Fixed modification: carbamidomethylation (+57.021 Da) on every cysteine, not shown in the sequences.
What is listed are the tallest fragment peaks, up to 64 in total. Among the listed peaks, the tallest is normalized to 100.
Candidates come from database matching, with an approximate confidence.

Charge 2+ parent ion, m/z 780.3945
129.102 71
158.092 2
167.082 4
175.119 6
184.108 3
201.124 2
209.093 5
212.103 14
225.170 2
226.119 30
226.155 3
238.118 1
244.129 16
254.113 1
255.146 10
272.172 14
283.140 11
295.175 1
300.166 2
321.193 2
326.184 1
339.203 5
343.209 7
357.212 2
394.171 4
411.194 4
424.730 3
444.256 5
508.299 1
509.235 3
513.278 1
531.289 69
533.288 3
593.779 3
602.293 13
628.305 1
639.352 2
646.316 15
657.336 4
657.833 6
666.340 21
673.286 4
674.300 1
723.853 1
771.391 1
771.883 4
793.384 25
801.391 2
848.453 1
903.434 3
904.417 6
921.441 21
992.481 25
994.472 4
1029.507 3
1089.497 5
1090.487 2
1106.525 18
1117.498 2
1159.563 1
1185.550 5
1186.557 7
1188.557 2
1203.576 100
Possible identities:
1. LDKPNAQFDSTAPR	99%
PTMs: none
Protein: Galactosylgalactosylxylosylprotein 3-beta-glucuronosyltransferase 3 (B3GAT3, O94766)
Position in protein: 264-277
Order not fixed by the main ion series: none
Fragment matches:
* 175.119 = y1
* 272.172 = y2
* 343.209 = y3
* 444.256 = y4
* 531.289 = y5
* 646.316 = y6
* 793.384 = y7
* 921.441 = y8
* 992.481 = y9
* 1106.525 = y10
* 1203.576 = y11
* 602.293 = y11++
* 666.340 = y12++
* 723.853 = y13++
* 357.212 = b3
* 639.352 = b6
* 1029.507 = b9
* 158.092 = y1-NH3
* 255.146 = y2-NH3
* 326.184 = y3-NH3
* 513.278 = y5-H2O
* 628.305 = y6-H2O
* 903.434 = y8-H2O
* 904.417 = y8-NH3
* 1089.497 = y10-NH3
* 1186.557 = y11-NH3
* 593.779 = y11-NH3++
* 657.336 = y12-H2O++
* 657.833 = y12-NH3++
* 339.203 = b3-H2O
* 201.124 = a2
* 771.391 = precursor-H2O++
* 771.883 = precursor-NH3++
* 184.108 = int PN-CO
* 212.103 = int PN
* 226.155 = int KP
* 244.129 = int DK
* 283.140 = int PNA

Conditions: Source organism: Homo sapiens. Peptides were fragmented with HCD.